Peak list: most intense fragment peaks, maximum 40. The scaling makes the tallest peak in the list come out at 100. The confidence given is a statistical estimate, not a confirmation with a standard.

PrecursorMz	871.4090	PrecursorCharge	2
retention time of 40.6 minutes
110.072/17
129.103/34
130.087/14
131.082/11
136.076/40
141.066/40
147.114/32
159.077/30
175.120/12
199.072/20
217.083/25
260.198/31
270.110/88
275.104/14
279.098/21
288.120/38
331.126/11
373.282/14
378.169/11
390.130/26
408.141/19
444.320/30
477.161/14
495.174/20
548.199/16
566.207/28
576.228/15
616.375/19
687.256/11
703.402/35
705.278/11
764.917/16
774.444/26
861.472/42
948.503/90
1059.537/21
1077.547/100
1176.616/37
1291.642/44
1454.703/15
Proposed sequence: ASEYDVESSASGDAILK
Estimated confidence: 99%
Mods: none
Elemental formula: C73H116N18O31
Mass error: -1.1 ppm
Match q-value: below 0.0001
Neutral mass: 1740.803 Da
Fragment ions: 147.114 = y1; 260.198 = y2; 373.282 = y3; 444.320 = y4; 616.375 = y6; 703.402 = y7; 774.444 = y8; 861.472 = y9; 948.503 = y10; 1077.547 = y11; 1176.616 = y12; 1291.642 = y13; 1454.703 = y14; 159.077 = b2; 288.120 = b3; 566.207 = b5; 129.103 = y1-H2O; 130.087 = y1-NH3; 1059.537 = y11-H2O; 141.066 = b2-H2O; 270.110 = b3-H2O; 548.199 = b5-H2O; 131.082 = a2; 199.072 = internal SE-H2O; 217.083 = internal SE; 279.098 = internal YD; 331.126 = internal ASGD; 378.169 = internal YDV; 390.130 = internal EYD-H2O; 408.141 = internal EYD; 495.174 = internal SEYD; 136.076 = immonium Y

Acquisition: Enzyme: trypsin. Spectra were acquired by HCD fragmentation.